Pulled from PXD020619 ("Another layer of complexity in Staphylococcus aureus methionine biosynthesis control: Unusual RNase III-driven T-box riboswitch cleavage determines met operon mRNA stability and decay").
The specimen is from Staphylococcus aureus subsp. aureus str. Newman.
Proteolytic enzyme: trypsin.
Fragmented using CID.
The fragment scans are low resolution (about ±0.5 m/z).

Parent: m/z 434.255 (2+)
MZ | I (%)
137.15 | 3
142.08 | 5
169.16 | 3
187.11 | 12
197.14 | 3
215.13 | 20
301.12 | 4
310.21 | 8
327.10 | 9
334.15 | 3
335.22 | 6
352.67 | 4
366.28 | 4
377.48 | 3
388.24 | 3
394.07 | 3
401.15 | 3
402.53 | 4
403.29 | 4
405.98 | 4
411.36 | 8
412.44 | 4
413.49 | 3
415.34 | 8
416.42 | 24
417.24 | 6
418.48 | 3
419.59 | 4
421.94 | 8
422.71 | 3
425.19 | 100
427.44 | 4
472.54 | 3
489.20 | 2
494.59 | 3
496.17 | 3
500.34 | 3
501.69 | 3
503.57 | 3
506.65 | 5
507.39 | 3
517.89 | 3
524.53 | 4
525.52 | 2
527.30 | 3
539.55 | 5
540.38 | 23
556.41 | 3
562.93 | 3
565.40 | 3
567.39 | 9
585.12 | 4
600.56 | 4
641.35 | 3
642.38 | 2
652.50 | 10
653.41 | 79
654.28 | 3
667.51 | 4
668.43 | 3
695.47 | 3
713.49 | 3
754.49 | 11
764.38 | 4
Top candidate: LTIEQQK[Label:13C(6)15N(2)]
Estimated confidence: almost certain, 99%
Calculated monoisotopic mass: 866.4953 Da
Matched intensity: 59%
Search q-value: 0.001
Source protein: TelA-like protein SAV1406 (SAV1406, P60107)
Location: 32-38
Order not shown by the fragments: none
Fragment ions: y1-18 (137.15); a2 (187.11); b2-18 (197.14); b2 (215.13); b3-18 (310.21); y5^2 (327.10); y3 (411.36); p-18^2 (425.19); y4 (540.38); b5-18 (567.39); y5 (653.41); y5 iso1 (654.28); b6-18 (695.47); b6 (713.49); y6 (754.49)